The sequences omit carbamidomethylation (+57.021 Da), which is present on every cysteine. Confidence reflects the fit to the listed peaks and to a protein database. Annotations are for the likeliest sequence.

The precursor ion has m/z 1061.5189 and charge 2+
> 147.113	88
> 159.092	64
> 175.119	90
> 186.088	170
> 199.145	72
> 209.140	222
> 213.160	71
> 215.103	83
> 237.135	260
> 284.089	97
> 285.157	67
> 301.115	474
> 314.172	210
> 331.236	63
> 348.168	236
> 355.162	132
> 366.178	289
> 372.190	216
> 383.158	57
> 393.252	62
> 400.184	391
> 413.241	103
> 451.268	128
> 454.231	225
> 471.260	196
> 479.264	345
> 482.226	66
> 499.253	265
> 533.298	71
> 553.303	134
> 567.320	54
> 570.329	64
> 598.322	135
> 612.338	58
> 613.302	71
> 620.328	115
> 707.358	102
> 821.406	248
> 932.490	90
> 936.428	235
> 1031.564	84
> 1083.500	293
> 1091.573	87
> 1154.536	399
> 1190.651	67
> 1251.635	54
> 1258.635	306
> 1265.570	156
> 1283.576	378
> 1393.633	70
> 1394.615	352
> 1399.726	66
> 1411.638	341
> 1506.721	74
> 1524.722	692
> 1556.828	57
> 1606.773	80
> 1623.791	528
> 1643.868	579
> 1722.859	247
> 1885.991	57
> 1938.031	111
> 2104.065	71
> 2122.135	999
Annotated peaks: 147.11 y1, 331.24 y3, 533.30 y5, 620.33 y6, 707.36 y7, 821.41 y8, 936.43 y9, 1083.50 y10, 1154.54 y11, 1283.58 y12, 1411.64 y13, 1524.72 y14, 1623.79 y15, 1722.86 y16, 186.09 b2, 301.12 b3, 400.18 b4, 499.25 b5, 598.32 b6, 1265.57 y12-H2O, 1393.63 y13-H2O, 1394.62 y13-NH3, 1506.72 y14-H2O, 1606.77 y15-NH3, 284.09 b3-NH3, 383.16 b4-NH3, 482.23 b5-NH3, 372.19 a4, 471.26 a5, 570.33 a6, 199.15 VV internal, 213.16 VL internal, 215.10 DV internal, 314.17 DVV internal, 413.24 DVVV internal
Shortlist:
#1 GQDVVVLQEAFDNSSSDALK	0.99
PTMs: none
Calculated mass: 2121.0226 Da
Precursor error: +0.3 ppm
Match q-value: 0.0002
From protein: Sphingomyelinase C (sph, A0ABY3YVI6)
Protein positions: 81-100
Organism: Streptomyces rimosus
Neutral mass: 2121.023 Da

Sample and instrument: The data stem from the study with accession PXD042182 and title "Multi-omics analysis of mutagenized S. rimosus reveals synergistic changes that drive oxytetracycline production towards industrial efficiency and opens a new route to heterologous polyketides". Origin (species): Streptomyces rimosus subsp. rimosus. Experimental condition: material: cells. Enzymatic digestion was performed using trypsin. Instrument: Q Exactive HF. Peaks come from MaxQuant's processed lists, in which most multiply charged fragments are given as 1+.